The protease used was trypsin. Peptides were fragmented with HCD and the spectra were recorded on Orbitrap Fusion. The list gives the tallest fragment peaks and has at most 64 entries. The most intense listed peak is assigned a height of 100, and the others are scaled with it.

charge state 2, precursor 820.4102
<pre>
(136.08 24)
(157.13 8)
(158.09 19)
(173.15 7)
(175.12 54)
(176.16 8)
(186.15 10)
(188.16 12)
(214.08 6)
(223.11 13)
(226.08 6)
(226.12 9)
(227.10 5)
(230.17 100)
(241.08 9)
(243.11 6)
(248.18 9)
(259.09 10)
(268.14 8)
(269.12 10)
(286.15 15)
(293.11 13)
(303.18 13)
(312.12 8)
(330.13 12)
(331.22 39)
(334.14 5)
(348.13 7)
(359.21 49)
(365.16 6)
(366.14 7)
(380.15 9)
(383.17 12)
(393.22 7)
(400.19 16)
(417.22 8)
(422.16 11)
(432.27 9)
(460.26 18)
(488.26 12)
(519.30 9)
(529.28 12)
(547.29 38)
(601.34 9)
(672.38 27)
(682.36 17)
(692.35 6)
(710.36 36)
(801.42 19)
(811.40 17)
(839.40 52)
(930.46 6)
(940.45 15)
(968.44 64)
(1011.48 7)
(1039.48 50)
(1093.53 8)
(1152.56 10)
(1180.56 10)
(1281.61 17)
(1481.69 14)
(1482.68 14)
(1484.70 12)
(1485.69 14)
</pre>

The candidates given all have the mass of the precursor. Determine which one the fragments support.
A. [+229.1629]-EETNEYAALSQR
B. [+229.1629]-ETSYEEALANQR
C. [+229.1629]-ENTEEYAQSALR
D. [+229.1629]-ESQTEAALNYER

Select B ([+229.1629]-ETSYEEALANQR). b and y ions matched: 6 for A, 19 for B, 3 for C and 3 for D.

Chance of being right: 99%
Peaks accounted for:
m/z 136.08: immonium Y
m/z 158.09: y1-NH3
m/z 175.12: y1
m/z 230.17: whole tag
m/z 241.08: EE-H2O internal
m/z 243.11: NQ internal
m/z 259.09: EE internal
m/z 286.15: y2-NH3
m/z 293.11: YE internal
m/z 303.18: y2
m/z 312.12: EEA-H2O internal
m/z 330.13: EEA internal
m/z 331.22: a1
m/z 359.21: b1
m/z 380.15: SYE internal
m/z 400.19: y3-NH3
m/z 417.22: y3
m/z 422.16: YEE internal
m/z 432.27: a2
m/z 460.26: b2
m/z 488.26: y4
m/z 519.30: a3
m/z 529.28: b3-H2O
m/z 547.29: b3
m/z 601.34: y5
m/z 672.38: y6
m/z 682.36: a4
m/z 692.35: b4-H2O
m/z 710.36: b4
m/z 801.42: y7
m/z 811.40: prec-H2O^2
m/z 839.40: b5
m/z 930.46: y8
m/z 940.45: a6
m/z 968.44: b6
m/z 1011.48: a7
m/z 1039.48: b7
m/z 1093.53: y9
m/z 1152.56: b8
m/z 1180.56: y10
m/z 1281.61: y11